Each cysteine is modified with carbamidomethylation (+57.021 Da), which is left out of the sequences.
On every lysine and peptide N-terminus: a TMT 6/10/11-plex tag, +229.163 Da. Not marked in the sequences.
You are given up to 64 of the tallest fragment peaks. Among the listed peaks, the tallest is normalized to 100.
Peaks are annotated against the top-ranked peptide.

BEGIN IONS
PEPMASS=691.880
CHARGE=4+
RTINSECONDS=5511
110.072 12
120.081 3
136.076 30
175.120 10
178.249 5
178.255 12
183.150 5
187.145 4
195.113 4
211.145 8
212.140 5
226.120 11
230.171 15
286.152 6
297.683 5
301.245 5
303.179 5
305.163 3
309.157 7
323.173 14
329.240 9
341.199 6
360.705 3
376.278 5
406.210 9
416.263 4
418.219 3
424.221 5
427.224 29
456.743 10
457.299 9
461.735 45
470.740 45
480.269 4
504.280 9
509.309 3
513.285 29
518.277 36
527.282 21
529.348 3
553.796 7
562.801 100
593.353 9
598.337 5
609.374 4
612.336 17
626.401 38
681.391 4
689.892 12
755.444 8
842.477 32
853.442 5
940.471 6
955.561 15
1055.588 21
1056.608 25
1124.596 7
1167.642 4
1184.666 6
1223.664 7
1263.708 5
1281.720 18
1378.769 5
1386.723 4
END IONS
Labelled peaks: [(110.072, "imm H"), (136.076, "imm Y"), (175.120, "y1"), (183.150, "internal-PL-28"), (195.113, "internal-PP"), (211.145, "internal-PL"), (226.120, "internal-PQ"), (230.171, "tag ion"), (286.152, "y2-17"), (297.683, "b4^2+"), (303.179, "y2"), (323.173, "internal-PPQ"), (341.199, "b5^2+"), (360.705, "b6-18^2+"), (416.263, "y3"), (418.219, "b7-18^2+"), (424.221, "internal-PPQT"), (427.224, "b7^2+"), (457.299, "b3"), (461.735, "b8-18^2+"), (470.740, "b8^2+"), (518.277, "b9-18^2+"), (527.282, "b9^2+"), (529.348, "y4"), (553.796, "b10-18^2+"), (562.801, "b10^2+"), (609.374, "y5-17"), (612.336, "b11^2+"), (626.401, "y5"), (681.391, "b5"), (689.892, "y12^2+"), (755.444, "y6"), (842.477, "y7"), (853.442, "b7"), (940.471, "b8"), (955.561, "y8"), (1056.608, "y9"), (1124.596, "b10"), (1167.642, "y10-17"), (1184.666, "y10"), (1223.664, "b11"), (1263.708, "y11-18"), (1281.720, "y11"), (1378.769, "y12"), (1386.723, "b12")]
Possible peptides:
1. AGVHSGDSIAVYPPQTLSEPLIQR (prob. 99%)
PTMs: only the fixed ones; Formula: C120[13C]4H199N32[15N]O38; Theoretical neutral mass: 2763.4758 Da; Explained intensity: 80%; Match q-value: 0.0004; Protein: Carbamoyl phosphate synthase large chain (carB, B8FT10); Protein's organism: Desulfitobacterium hafniense; Residues whose order the peaks leave open: A1-V3, G6-D7

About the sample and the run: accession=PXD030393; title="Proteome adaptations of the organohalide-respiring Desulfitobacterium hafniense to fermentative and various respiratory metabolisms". In terms of species, the sample is from Desulfitobacterium hafniense DCB-2. The sample: strain: DCB-2; material: cells; extract: OFF-Gel peptide fraction; fraction: 04. Digestion of the proteins employed trypsin. MS instrument: Orbitrap Fusion Lumos | fragmentation: HCD.